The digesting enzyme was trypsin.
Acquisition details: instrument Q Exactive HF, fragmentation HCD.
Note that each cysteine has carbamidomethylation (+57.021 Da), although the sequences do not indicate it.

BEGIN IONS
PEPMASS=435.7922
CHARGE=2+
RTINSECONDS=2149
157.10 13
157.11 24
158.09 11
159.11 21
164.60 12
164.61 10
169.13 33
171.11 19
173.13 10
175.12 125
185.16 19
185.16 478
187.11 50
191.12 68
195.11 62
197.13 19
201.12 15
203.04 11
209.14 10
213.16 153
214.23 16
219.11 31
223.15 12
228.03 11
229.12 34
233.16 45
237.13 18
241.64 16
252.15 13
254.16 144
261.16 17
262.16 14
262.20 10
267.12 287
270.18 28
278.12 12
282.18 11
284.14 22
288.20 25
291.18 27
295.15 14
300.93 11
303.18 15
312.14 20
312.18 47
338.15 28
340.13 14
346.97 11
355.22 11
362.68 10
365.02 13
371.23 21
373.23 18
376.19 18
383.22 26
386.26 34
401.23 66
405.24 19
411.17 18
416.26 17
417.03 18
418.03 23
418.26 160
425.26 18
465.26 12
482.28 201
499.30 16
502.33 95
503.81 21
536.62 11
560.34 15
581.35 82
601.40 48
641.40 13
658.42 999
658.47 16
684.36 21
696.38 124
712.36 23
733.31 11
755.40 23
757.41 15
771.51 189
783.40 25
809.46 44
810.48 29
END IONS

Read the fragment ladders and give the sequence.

For the precursor at m/z 435.7922 in charge state 2+, the neutral mass is 869.570 Da.

Reading the y ions from the C-terminus, with water plus a proton (19.018) as the start:
y1 175.12: +156.10 = R
y2 288.20: +113.08 = L/I
y 502.33: +214.13 = maybe L/I + T; order not shown
y 601.40: +99.07 = V
y 658.42: +57.02 = G
y 771.51: +113.09 = L/I
Step from the final y ion to the whole peptide (MH+): 99.07 = V

b series | from N-terminus | start H+ (1.007):
b2 213.16: +212.15 = maybe L/I + V; order not shown
b3 270.18: +57.02 = G

So far the sequence reads VLGV<214.13>LR, with masses in place of the unread parts. Each L may be isoleucine.

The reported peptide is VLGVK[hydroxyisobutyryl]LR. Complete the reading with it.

The gap of 214.13 is K[hydroxyisobutyryl], calculated 214.132.
Peptide mass: 869.570 Da (calculated).

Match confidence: 90%
Annotation:
* 157.10 = internal-GV
* 157.11 = y1-H2O
* 158.09 = y1-NH3
* 171.11 = internal-LG
* 175.12 = y1
* 185.16 = a2
* 213.16 = b2
* 270.18 = b3
* 288.20 = y2
* 371.23 = internal-GVK[hydroxyisobutyryl]
* 386.26 = y6 2+
* 502.33 = y3
* 601.40 = y4
* 641.40 = y5-NH3
* 658.42 = y5
* 771.51 = y6